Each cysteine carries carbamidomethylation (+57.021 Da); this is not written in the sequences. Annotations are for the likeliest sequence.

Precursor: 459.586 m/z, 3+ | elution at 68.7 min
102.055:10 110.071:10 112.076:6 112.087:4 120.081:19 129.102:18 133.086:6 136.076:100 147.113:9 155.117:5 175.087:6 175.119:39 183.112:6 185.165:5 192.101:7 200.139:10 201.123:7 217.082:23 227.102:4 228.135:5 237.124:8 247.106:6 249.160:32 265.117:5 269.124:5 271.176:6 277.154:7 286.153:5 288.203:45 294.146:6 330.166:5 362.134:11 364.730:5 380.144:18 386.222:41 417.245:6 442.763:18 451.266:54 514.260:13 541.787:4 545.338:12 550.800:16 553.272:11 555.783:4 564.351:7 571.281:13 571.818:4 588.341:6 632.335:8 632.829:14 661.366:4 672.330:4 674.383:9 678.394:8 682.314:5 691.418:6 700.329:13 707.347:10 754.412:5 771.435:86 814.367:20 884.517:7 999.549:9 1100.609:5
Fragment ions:
- y1 +R, 175.119
- y2 +I, 288.203
- y3 +E, 417.245
- y4 +K, 545.338
- y5 +E, 674.383
- y6 +P, 771.435
- y6^2+, 386.222
- y7 +L, 884.517
- y7^2+, 442.763
- y8 +D, 999.549
- y9^2+ +T, 550.800
- y10^2+ +Y, 632.335
- b2 +IY, 277.154
- y2-NH3, 271.176
- y6-NH3, 754.412
- a2, 249.160
- int TD, 217.082
- int PE, 227.102
- int YT-CO, 237.124
- int YT-H2O, 247.106
- int YT, 265.117
- int TDL, 330.166
- int YTD-H2O, 362.134
- int YTD, 380.144
- immonium E, 102.055
- immonium R-NH3, 112.087
- immonium Y, 136.076
Sequence: IYTDLPEKEIR
Probability: 99%
Other possibilities: nothing close
PTMs: none
Elemental formula: C62H101N15O20
Calculated mass: 1375.7347 Da
Bonds covered: 10 of 10
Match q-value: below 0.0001
Neutral mass: 1375.736 Da
Order not shown by the fragments: none
Likely co-fragmented peptide: ERLDGENIYIR, 3+, precursor 459.91. Ions: b2 286.153, y3 451.266, b4 514.260, y4 564.351, b5 571.281, y5 678.394, b6 700.329, b7 814.367

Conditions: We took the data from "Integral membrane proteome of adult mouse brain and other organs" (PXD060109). The sample material stems from Mus musculus. Protease for the digest: trypsin.